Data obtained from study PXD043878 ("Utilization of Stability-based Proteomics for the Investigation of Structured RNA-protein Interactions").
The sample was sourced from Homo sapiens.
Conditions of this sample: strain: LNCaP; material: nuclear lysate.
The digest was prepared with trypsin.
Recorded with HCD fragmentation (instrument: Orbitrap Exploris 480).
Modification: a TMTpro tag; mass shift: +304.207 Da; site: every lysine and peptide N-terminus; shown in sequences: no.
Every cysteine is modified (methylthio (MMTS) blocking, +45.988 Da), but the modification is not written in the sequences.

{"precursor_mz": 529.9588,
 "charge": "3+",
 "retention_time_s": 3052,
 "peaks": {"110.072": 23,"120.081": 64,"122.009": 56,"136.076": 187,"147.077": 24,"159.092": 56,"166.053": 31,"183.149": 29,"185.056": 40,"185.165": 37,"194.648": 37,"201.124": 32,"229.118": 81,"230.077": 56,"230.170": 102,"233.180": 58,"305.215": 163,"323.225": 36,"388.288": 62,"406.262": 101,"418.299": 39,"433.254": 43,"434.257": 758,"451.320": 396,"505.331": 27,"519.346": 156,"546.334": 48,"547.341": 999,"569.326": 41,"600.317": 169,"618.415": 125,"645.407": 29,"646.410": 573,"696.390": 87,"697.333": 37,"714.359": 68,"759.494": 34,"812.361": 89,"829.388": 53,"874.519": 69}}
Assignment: ELVLDNCK
Conf.: very strong
Monoisotopic mass: 1586.8657 Da
Cleavages seen: 7 of 7
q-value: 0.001
Protein's organism: Homo sapiens
Observed mass: 1586.855 Da
Order taken from the database: none
Marked peaks: 451.320 (y(1)), 600.317 (y(2)), 714.359 (y(3)), 829.388 (y(4)), 434.257 (b(1)), 547.341 (b(2)), 646.410 (b(3)), 759.494 (b(4)), 874.519 (b(5)), 697.333 (y(3)-NH3), 812.361 (y(4)-NH3), 406.262 (a(1)), 519.346 (a(2)), 618.415 (a(3)), 201.124 (internal-LD-CO), 229.118 (internal-LD), 230.077 (internal-DN), 305.215 (cleaved tag)